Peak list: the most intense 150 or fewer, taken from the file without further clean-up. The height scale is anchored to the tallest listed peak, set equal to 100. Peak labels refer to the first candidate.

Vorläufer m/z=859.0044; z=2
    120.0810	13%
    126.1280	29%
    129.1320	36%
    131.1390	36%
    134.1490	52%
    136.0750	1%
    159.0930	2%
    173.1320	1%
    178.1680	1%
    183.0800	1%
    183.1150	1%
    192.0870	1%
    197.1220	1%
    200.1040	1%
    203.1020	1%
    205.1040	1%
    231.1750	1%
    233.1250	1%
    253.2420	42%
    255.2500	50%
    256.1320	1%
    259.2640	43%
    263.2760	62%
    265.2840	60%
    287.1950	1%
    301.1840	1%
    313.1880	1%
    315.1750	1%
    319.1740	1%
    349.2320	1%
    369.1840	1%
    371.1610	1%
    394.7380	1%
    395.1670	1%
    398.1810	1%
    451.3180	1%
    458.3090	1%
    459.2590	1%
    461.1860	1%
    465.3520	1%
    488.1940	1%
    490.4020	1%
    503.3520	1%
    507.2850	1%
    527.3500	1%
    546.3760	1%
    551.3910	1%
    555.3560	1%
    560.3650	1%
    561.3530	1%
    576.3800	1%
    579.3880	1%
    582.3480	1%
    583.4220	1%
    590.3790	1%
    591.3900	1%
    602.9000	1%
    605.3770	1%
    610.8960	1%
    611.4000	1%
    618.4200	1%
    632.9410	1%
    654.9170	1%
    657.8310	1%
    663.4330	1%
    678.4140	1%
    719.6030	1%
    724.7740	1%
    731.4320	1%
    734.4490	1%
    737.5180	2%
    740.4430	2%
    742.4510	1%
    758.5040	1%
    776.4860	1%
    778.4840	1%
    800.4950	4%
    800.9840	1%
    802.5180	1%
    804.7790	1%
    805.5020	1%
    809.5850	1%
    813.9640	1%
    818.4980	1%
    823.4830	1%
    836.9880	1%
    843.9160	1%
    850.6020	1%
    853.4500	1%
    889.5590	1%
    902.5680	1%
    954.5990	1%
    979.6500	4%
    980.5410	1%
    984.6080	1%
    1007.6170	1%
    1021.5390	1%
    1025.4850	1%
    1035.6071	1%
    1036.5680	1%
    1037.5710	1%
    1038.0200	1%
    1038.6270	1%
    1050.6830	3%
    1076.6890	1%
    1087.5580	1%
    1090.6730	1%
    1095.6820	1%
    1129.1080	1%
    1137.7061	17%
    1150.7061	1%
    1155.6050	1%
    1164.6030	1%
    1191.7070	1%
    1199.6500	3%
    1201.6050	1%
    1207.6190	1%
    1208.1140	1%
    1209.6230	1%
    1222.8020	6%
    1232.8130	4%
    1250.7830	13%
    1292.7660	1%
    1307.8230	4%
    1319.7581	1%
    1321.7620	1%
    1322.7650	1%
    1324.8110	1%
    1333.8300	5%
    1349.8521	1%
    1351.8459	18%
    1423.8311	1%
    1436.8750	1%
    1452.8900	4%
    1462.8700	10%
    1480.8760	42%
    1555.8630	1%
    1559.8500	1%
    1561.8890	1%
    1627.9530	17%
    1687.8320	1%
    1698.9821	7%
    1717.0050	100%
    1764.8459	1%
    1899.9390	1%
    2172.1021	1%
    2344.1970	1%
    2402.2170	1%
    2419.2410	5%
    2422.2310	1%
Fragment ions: 737.5180: b1 | 850.6020: b2 | 979.6500: b3 | 1050.6830: b4 | 1137.7061: b5 | 1250.7830: b6 | 1351.8459: b7 | 1480.8760: b8 | 1627.9530: b9 | 560.3650: b5-H2O²⁺ | 1333.8300: b7-H2O | 1462.8700: b8-H2O | 1222.8020: a6 | 1452.8900: a8 | 1717.0050: precursor | 120.0810: imm. F | 126.1280: reporter ion | 129.1320: reporter ion | 131.1390: reporter ion | 134.1490: reporter ion
Possible identities:
- (+304.21)-K(+304.21)LEASITEFA	0.99
Modifications: a TMTpro tag on the N-terminus and a TMTpro tag on K1; Elemental formula: C66[13C]14H131N13[15N]4O23; Calculated mass: 1715.9955 Da; Mass error: -0.7 ppm; Matched intensity: 53%; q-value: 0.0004; Protein match: Thioredoxin (Txn, A0A8C2LND3); Taxon: Cricetulus griseus; Residues whose order the peaks leave open: none

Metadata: The sample was prepared from Cricetulus griseus. The sample: run type: fraction series; strain: CHO-K1 GS; material: cells; extract: tryptic peptides, high pH reversed-phase fraction; fraction: fraction 3. Protease used: trypsin. These spectra were measured on timsTOF Pro.